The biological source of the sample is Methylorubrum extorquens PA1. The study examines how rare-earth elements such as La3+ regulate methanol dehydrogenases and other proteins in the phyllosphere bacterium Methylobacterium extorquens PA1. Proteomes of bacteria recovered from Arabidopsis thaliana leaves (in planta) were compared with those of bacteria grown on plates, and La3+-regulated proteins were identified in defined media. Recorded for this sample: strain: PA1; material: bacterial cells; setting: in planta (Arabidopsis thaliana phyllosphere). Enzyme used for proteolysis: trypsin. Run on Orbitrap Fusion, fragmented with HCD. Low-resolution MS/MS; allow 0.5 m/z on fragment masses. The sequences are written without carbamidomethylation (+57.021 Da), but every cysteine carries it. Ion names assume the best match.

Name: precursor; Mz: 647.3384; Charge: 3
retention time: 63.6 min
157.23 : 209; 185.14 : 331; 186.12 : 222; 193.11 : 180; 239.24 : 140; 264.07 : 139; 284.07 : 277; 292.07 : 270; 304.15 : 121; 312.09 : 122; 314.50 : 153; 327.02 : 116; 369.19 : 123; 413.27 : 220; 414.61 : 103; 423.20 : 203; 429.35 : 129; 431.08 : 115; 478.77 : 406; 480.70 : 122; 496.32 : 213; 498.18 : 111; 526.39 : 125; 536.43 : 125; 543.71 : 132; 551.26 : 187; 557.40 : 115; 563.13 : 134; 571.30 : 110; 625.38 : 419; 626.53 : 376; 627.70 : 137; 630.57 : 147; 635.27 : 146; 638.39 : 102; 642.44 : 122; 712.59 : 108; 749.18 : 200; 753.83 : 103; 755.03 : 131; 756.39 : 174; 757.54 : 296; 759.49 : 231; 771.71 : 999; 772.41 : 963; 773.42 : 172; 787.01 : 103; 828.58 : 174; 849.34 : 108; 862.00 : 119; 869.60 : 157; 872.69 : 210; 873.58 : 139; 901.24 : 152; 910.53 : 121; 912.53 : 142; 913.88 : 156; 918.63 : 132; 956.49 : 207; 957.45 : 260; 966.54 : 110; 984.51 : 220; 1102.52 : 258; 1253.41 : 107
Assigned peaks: {"772.41": "y6", "625.38": "y5", "478.77": "y8(2+)", "413.27": "y3", "984.51": "b8", "956.49": "y8", "756.39": "b6", "773.42": "y6 13C", "869.60": "b7", "536.43": "y9(2+)", "526.39": "y4", "312.09": "y2", "571.30": "b4"}
Matches:
* (carb)-RIEEGQIDPSFVITHR (tentative, 55%)
Observed mass: 1938.993 Da